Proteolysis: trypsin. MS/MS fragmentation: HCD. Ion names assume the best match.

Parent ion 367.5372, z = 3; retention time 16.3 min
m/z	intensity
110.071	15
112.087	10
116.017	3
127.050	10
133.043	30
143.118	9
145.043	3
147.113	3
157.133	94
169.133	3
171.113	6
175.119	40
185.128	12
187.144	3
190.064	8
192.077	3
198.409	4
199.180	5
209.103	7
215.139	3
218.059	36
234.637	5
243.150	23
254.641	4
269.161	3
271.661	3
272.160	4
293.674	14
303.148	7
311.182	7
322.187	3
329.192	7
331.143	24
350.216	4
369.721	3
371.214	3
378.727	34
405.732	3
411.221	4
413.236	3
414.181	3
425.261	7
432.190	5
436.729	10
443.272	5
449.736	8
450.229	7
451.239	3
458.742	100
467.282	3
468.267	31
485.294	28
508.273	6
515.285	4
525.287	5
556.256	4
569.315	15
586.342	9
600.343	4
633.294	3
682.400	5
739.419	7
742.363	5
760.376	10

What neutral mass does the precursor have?
1099.590 Da; that is (m/z − 1.00728) times 3.

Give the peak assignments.
175.12 = y1; 485.29 = y4; 243.15 = y4++; 586.34 = y5; 293.67 = y5++; 350.22 = y6++; 378.73 = y7++; 458.74 = y8++; 515.29 = y9++; 185.13 = b2; 371.21 = y3-NH3; 467.28 = y4-H2O; 468.27 = y4-NH3; 234.64 = y4-NH3++; 569.32 = y5-NH3; 682.40 = y6-NH3; 739.42 = y7-NH3; 369.72 = y7-H2O++; 449.74 = y8-H2O++; 450.23 = y8-NH3++; 157.13 = a2; 143.12 = GL-CO internal; 171.11 = GL internal; 187.14 = LT-CO internal; 190.06 = C[Carbamidomethyl]G-CO internal; 215.14 = LT internal; 218.06 = C[Carbamidomethyl]G internal; 272.16 = GLT internal; 311.18 = PGR internal; 331.14 = IC[Carbamidomethyl]G internal; 432.19 = C[Carbamidomethyl]GLT internal; 112.09 = Imm-R-NH3; 133.04 = Imm-C(cam)

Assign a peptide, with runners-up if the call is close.
AIC[Carbamidomethyl]GLTPGRR - secure, 99%